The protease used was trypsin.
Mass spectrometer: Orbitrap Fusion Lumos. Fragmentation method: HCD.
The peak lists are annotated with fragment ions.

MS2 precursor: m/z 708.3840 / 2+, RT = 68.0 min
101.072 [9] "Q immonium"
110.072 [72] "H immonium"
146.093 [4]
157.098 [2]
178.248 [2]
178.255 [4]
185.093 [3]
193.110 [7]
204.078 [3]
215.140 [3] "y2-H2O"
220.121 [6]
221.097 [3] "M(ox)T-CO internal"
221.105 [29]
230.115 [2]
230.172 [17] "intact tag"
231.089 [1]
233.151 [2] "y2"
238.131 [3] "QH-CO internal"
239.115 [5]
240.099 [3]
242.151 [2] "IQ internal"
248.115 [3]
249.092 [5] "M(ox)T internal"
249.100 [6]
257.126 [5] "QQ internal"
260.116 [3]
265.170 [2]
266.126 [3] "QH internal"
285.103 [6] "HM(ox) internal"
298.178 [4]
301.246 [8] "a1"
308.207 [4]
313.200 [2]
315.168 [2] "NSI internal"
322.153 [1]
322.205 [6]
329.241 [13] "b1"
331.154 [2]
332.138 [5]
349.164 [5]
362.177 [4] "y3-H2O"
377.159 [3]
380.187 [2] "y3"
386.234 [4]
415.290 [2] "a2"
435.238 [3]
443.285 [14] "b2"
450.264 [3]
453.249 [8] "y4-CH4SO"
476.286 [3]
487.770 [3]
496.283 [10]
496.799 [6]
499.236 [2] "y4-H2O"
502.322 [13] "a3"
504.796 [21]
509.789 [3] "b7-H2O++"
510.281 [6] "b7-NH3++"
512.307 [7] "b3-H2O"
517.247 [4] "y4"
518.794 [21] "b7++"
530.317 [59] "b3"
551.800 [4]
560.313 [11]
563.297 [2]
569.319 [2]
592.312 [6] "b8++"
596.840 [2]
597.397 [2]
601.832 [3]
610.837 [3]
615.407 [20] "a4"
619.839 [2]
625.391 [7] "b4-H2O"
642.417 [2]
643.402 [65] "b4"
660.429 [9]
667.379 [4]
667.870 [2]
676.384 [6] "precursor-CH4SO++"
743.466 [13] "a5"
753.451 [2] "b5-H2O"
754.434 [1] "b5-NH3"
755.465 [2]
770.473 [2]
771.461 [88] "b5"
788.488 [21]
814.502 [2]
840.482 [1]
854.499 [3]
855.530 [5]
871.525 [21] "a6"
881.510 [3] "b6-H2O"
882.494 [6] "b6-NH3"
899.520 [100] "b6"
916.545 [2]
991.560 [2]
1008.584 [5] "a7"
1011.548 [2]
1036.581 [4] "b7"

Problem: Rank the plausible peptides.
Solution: {"(tmt)-VNSIQQHM(ox)TL": "confident, 99%"}

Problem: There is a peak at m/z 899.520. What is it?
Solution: At m/z 899.520 the ion is b6, which denotes the first 6 residues (VNSIQQ), charge 1+.